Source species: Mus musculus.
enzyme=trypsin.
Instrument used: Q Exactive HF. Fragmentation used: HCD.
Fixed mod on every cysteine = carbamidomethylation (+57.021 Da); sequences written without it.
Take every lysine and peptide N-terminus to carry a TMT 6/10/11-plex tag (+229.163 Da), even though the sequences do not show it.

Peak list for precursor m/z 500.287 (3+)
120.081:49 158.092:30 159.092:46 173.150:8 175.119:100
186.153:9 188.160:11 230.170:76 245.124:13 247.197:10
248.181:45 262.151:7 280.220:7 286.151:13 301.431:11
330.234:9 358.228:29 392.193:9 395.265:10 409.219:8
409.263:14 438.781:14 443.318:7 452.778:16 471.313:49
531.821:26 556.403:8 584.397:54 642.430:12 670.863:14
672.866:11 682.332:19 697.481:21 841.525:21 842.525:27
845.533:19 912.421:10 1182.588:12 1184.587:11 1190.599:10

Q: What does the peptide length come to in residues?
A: It contains 8 residues.

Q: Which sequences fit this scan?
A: KTESWFSR, probability 99%

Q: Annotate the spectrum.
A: 120.081 is imm. F; 158.092 is y1-17; 159.092 is imm. W; 175.119 is y1; 230.170 is whole tag; 245.124 is y2-17; 262.151 is y2; 392.193 is y3-17; 409.219 is y3; 409.263 is b3(2+); 452.778 is b4(2+); 682.332 is y5; 912.421 is y7

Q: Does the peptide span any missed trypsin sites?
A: The chain stayed uncut after K1, which makes 1.

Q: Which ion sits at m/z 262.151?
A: m/z 262.151 is y2: the last 2 residues (SR), charge 1+.

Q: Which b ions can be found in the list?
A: b3 and b4.

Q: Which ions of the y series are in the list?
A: y1, y2, y3, y5 and y7.